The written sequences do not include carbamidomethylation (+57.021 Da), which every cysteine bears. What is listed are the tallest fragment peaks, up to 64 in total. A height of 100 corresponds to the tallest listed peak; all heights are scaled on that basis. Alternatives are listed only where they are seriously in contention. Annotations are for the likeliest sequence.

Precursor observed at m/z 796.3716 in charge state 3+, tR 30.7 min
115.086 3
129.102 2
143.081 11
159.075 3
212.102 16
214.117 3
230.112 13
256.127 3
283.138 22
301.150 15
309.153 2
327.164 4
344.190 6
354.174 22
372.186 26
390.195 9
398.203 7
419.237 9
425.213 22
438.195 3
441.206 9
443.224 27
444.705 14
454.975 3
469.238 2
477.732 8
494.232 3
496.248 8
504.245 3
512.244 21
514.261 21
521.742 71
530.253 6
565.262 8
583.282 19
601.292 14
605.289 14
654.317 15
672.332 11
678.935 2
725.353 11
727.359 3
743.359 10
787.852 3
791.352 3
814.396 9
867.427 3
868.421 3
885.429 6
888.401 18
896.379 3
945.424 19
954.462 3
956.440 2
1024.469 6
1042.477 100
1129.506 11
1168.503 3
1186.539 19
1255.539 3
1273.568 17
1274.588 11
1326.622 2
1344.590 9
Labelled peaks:
390.195  y4+
605.289  y7+
791.352  y9+
888.401  y10+
444.705  y10++
945.424  y11+
1042.477  y12+
521.742  y12++
1129.506  y13+
565.262  y13++
1186.539  y14+
1273.568  y15+
1344.590  y16+
143.081  b2+
230.112  b3+
301.150  b4+
372.186  b5+
443.224  b6+
514.261  b7+
601.292  b8+
672.332  b9+
743.359  b10+
814.396  b11+
885.429  b12+
129.102  y1-H2O+
530.253  y6-H2O+
1024.469  y12-H2O+
1168.503  y14-H2O+
1255.539  y15-H2O+
212.102  b3-H2O+
283.138  b4-H2O+
354.174  b5-H2O+
425.213  b6-H2O+
496.248  b7-H2O+
583.282  b8-H2O+
654.317  b9-H2O+
725.353  b10-H2O+
867.427  b12-H2O+
954.462  b13-H2O+
115.086  a2+
344.190  a5+
159.075  AS internal
214.117  AAA internal
309.153  PGPG internal
438.195  PGPGE internal
Rank 1: AASAAAASAAAASAASGSPGPGEGSAGGEK
Chance of being right: 0.99
Modifications: none
Calculated monoisotopic mass: 2386.0997 Da
Bond coverage: 21 of 29

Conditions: Derived from Homo sapiens. enzyme=trypsin. Fragmented by HCD.